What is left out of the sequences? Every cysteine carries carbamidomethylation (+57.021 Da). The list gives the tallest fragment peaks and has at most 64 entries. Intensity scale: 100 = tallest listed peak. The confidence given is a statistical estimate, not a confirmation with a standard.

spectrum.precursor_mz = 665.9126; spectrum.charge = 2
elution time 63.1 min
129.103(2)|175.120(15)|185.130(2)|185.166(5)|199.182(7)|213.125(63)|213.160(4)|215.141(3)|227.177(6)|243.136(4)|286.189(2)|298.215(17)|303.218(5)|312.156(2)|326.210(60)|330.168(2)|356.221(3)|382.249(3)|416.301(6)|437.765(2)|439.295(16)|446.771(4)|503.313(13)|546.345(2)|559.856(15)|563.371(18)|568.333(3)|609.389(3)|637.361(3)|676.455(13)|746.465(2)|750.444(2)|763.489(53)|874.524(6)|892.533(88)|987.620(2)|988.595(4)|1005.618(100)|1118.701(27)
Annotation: 175.120 y1 | 185.130 a2 | 185.166 internal VI-CO | 199.182 internal IL-CO | 213.125 b2 | 213.160 internal VI | 215.141 internal LE-CO | 227.177 internal IL | 243.136 internal LE | 286.189 y2-NH3 | 298.215 a3 | 303.218 y2 | 312.156 internal LES-H2O | 326.210 b3 | 330.168 internal LES | 356.221 internal ILE | 382.249 y6 2+ | 416.301 y3 | 437.765 y7-H2O 2+ | 439.295 b4 | 446.771 y7 2+ | 503.313 y8 2+ | 546.345 y4-NH3 | 559.856 y9 2+ | 563.371 y4 | 568.333 b5 | 609.389 y10 2+ | 637.361 b6-H2O | 676.455 y5 | 746.465 y6-NH3 | 750.444 b7-H2O | 763.489 y6 | 874.524 y7-H2O | 892.533 y7 | 988.595 y8-NH3 | 1005.618 y8 | 1118.701 y9
Plausible peptides:
1. (+42.01)-AVILESIFLKR (very high, 99%)
PTMs: acetylation on the N-terminus
Calculated mass: 1329.8020 Da
Explained intensity: 99%
Bond coverage: 10 of 10
Organism: Homo sapiens
Observed mass: 1329.811 Da

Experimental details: The biological source of the sample is Homo sapiens. Fragmentation was carried out by HCD.